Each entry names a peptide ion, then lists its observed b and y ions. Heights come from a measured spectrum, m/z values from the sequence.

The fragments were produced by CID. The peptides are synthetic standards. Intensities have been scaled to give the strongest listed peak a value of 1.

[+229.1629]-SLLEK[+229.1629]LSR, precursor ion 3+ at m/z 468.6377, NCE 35
(175.119 0.17) y1
(188.121 0.02) y3++
(262.151 0.02) y2
(317.202 0.05) b1
(366.750 0.47) y4++
(375.235 0.03) y3
(430.286 0.13) b2
(431.271 0.06) y5++
(487.813 0.09) y6++
(515.339 0.51) b5++
(543.370 0.12) b3
(544.355 0.16) y7++
(571.881 0.38) b6++
(615.397 1.00) b7++
(672.413 0.21) b4
(732.493 0.01) y4

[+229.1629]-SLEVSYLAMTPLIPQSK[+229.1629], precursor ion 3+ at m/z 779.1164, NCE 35
(344.713 0.08) y4++
(376.276 0.06) y1
(401.255 0.01) y5++
(463.308 0.04) y2
(506.324 0.14) y7++
(556.847 0.03) y8++
(559.329 0.01) b3
(591.366 0.03) y3
(622.368 0.02) y9++
(657.886 0.01) y10++
(658.397 0.03) b4
(688.419 1.00) y4
(714.428 0.03) y11++
(745.429 0.08) b5
(801.503 0.06) y5
(908.493 0.04) b6
(914.587 0.04) y6
(1010.074 0.03) y16++
(1011.640 0.35) y7
(1021.577 0.05) b7
(1092.614 0.07) b8
(1112.688 0.03) y8
(1223.654 0.05) b9
(1324.702 0.16) b10
(1647.923 0.02) b13

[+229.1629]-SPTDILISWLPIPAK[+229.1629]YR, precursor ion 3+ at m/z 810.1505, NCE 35
(317.202 0.03) b1
(432.269 0.09) y5++
(515.303 0.03) b3
(537.337 0.33) y7++
(593.879 0.13) y8++
(630.330 0.22) b4
(686.919 0.08) y9++
(695.440 0.04) y3
(730.435 0.08) y10++
(743.414 0.27) b5
(766.477 0.09) y4
(786.977 0.10) y11++
(843.519 0.02) y12++
(856.498 0.24) b6
(863.530 0.21) y5
(900.061 0.09) y13++
(957.574 0.05) y14++
(969.582 0.15) b7
(976.614 0.03) y6
(1008.098 0.02) y15++
(1046.135 0.01) b15++
(1056.614 0.33) b8
(1073.667 1.00) y7
(1127.666 0.04) b16++
(1186.751 0.10) y8
(1242.693 0.04) b9
(1355.777 0.07) b10
(1372.830 0.03) y9
(1459.862 0.06) y10
(1572.946 0.01) y11

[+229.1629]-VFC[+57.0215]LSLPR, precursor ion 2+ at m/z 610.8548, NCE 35
(175.119 0.05) y1
(272.172 0.20) y2
(329.239 0.52) b1
(385.256 0.09) y3
(472.288 0.15) y4
(476.307 0.25) b2
(585.372 0.19) y5
(636.338 0.23) b3
(745.403 0.26) y6
(749.422 0.21) b4
(836.454 0.54) b5
(892.471 1.00) y7
(949.538 0.55) b6
(1046.591 0.08) b7

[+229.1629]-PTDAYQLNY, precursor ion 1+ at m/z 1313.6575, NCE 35
(428.271 0.04) b2
(543.298 0.66) b3
(614.335 0.24) b4
(777.398 0.42) b5
(905.457 1.00) b6
(1018.541 0.85) b7
(1132.584 0.98) b8

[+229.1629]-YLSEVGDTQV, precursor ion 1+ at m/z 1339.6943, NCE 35
(393.234 0.04) b1
(506.318 0.09) b2
(593.350 0.08) b3
(722.392 0.33) b4
(821.461 0.36) b5
(878.482 0.10) b6
(947.468 0.01) y9
(993.509 1.00) b7
(1094.557 0.23) b8
(1222.615 0.38) b9

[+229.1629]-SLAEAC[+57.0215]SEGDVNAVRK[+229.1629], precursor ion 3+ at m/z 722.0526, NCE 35
(316.226 0.01) y3++
(317.202 0.06) b1
(351.745 0.01) y4++
(376.276 0.10) y1
(408.766 0.02) y5++
(430.286 0.07) b2
(458.301 1.00) y6++
(501.323 0.09) b3
(515.814 0.07) y7++
(532.377 0.01) y2
(544.325 0.29) y8++
(608.846 0.03) y9++
(630.366 0.24) b4
(631.445 0.10) y3
(652.362 0.06) y10++
(701.403 0.12) b5
(702.482 0.06) y4
(732.377 0.07) y11++
(767.896 0.30) y12++
(816.525 0.03) y5
(832.417 0.13) y13++
(861.434 0.07) b6
(867.936 0.17) y14++
(894.941 0.08) b15++
(915.594 0.06) y6
(924.478 0.17) y15++
(948.466 0.04) b7
(1030.621 0.01) y7
(1077.508 0.10) b8
(1087.642 0.03) y8
(1134.530 0.01) b9
(1249.557 0.33) b10
(1303.717 0.01) y10
(1348.625 0.02) b11
(1462.668 0.01) b12